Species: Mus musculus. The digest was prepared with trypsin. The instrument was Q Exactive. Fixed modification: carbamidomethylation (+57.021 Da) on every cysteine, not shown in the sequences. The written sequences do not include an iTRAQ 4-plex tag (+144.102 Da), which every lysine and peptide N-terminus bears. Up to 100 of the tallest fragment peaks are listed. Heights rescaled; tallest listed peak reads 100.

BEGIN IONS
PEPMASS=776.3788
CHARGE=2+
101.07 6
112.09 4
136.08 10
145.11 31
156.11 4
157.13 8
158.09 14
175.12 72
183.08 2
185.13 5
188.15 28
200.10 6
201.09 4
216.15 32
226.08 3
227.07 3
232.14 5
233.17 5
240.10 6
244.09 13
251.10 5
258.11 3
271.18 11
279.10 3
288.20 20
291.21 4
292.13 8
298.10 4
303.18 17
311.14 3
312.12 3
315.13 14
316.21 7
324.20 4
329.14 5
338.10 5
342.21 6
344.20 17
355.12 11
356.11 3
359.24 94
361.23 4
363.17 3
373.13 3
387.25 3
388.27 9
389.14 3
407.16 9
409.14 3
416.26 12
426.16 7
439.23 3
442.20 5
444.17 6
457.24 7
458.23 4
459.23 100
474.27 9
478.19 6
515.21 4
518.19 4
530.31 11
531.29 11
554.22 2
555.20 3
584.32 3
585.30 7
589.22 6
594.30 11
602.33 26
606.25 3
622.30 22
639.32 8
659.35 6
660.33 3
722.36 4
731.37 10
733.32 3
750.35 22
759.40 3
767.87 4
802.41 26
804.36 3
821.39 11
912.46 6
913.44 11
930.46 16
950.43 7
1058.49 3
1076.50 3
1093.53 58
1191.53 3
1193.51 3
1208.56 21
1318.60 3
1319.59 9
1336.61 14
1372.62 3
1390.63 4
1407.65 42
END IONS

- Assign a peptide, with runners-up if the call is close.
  {"AQDYQAEQDALR": "very strong, 99%"}

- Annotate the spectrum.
    101.07 immonium Q
  112.09 immonium R-NH3
  136.08 immonium Y
  145.11 intact tag
  157.13 int AL-CO
  158.09 y1-NH3
  175.12 y1
  183.08 int AE-H2O
  185.13 int AL
  188.15 a1
  200.10 int QA
  201.09 int AE
  216.15 b1
  240.10 int EQ-H2O
  244.09 int QD
  251.10 int DY-CO
  258.11 int EQ
  271.18 y2-NH3
  279.10 int DY
  288.20 y2
  292.13 int YQ
  311.14 int QAE-H2O
  315.13 int QDA
  316.21 a2
  329.14 int QAE
  342.21 y3-NH3
  344.20 b2
  355.12 int EQD-H2O
  359.24 y3
  363.17 int YQA
  373.13 int EQD
  407.16 int QDY
  442.20 b3-NH3
  444.17 int AEQD
  457.24 y4-NH3
  459.23 b3
  474.27 y4
  478.19 int DYQA
  584.32 y5-H2O
  585.30 y5-NH3
  594.30 a4
  602.33 y5
  622.30 b4
  722.36 a5
  731.37 y6
  733.32 b5-NH3
  750.35 b5
  767.87 prec-NH3^2
  802.41 y7
  804.36 b6-NH3
  821.39 b6
  912.46 y8-H2O
  913.44 y8-NH3
  930.46 y8
  950.43 b7
  1076.50 y9-NH3
  1093.53 y9
  1191.53 y10-NH3
  1193.51 b9
  1208.56 y10
  1318.60 y11-H2O
  1319.59 y11-NH3
  1336.61 y11

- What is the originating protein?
  Cilia- and flagella-associated protein 45 (Cfap45, Q9D9U9), residues 379 to 390.

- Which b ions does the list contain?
  b1, b2, b3, b4, b5, b6, b7 and b9.